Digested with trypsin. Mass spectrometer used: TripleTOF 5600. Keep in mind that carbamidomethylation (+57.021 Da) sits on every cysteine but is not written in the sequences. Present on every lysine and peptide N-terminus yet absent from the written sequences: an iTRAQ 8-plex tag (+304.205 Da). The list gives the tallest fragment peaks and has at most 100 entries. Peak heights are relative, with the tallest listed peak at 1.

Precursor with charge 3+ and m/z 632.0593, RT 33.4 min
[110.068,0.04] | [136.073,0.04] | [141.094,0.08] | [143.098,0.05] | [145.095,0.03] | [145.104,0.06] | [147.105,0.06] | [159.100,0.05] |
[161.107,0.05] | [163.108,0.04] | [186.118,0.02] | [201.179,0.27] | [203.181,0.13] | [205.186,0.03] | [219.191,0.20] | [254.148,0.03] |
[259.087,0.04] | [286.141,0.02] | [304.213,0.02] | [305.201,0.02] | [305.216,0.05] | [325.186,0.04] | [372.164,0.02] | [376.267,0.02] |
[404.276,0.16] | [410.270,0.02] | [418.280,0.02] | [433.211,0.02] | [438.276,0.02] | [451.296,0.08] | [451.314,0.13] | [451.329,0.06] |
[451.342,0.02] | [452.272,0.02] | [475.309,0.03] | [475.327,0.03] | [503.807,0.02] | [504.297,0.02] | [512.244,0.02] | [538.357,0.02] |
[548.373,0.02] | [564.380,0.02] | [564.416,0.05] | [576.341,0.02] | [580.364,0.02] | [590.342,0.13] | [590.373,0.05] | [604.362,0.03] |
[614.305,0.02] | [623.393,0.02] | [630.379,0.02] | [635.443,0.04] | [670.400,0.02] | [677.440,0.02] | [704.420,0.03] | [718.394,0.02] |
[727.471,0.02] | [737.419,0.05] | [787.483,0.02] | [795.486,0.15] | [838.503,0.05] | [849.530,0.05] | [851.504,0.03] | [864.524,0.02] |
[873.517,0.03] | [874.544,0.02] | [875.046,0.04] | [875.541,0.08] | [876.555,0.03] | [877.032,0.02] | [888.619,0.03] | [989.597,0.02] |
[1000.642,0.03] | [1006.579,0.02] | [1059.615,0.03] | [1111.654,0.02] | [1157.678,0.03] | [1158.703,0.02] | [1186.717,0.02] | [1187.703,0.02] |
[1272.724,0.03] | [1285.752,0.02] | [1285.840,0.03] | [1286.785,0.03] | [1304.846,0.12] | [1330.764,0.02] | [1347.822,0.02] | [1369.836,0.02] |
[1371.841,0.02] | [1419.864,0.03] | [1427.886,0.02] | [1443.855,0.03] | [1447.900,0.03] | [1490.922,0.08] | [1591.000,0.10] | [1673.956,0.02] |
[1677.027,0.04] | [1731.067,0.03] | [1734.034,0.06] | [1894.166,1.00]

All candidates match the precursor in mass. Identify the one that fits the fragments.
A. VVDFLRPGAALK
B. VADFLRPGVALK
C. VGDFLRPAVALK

Chosen: B (VADFLRPGVALK).

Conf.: secure
Assignments:
tag ion 305.22
b1 404.28
y1 451.31
b2 475.33
b6(2+) 503.81
b3 590.34
b9(2+) 630.38
y3 635.44
b4 737.42
b6 1006.58
y9 1304.85
b10 1330.76
y10 1419.86
b11 1443.86
y11 1490.92